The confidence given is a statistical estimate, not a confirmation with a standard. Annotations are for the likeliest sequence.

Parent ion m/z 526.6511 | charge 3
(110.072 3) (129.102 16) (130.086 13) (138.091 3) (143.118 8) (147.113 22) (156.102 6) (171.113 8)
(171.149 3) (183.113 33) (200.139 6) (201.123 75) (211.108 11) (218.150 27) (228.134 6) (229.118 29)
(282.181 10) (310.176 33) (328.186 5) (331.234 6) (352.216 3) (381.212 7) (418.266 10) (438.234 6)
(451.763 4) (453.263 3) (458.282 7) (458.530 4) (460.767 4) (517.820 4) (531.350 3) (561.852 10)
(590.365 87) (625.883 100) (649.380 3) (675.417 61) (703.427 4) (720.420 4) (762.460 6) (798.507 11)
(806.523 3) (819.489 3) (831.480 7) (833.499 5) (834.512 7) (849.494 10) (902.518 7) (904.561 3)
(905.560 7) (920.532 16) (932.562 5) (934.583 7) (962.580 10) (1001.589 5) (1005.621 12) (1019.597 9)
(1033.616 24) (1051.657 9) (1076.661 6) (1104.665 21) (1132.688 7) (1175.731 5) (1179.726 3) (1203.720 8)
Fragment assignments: 129.102 -> y1-H2O | 130.086 -> y1-NH3 | 143.118 -> internal VA-CO | 147.113 -> y1 | 171.113 -> internal VA | 200.139 -> y2-H2O | 201.123 -> a2 | 211.108 -> b2-H2O | 218.150 -> y2 | 228.134 -> internal VAG | 229.118 -> b2 | 310.176 -> b3-H2O | 328.186 -> b3 | 331.234 -> y3 | 381.212 -> b4-H2O | 418.266 -> y4 | 438.234 -> b5-H2O | 517.820 -> y10-NH3^2+ | 531.350 -> y5 | 561.852 -> y11^2+ | 590.365 -> y12^2+ | 625.883 -> y13^2+ | 675.417 -> y14^2+ | 798.507 -> y8 | 1051.657 -> y10 | 1179.726 -> y12
Best hit: EVVAGAPRPGLLSLAK - 0.99
Modifications: none; Molecular formula: C71H124N20O20; Calculated mass: 1576.9301 Da; Intensity explained: 67%; Bond coverage: 11 of 15; Protein match: Protein Wiz (WIZ, O95785); Residues: 940-955; Neutral mass: 1576.931 Da

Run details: This one is from Homo sapiens. The sample: strain: U2OS; treatment: hydroxyurea; time: 24 h; extract: His10-SUMO-2 conjugate purification (denaturing). The peptides result from digestion with trypsin. Ions fragmented via HCD.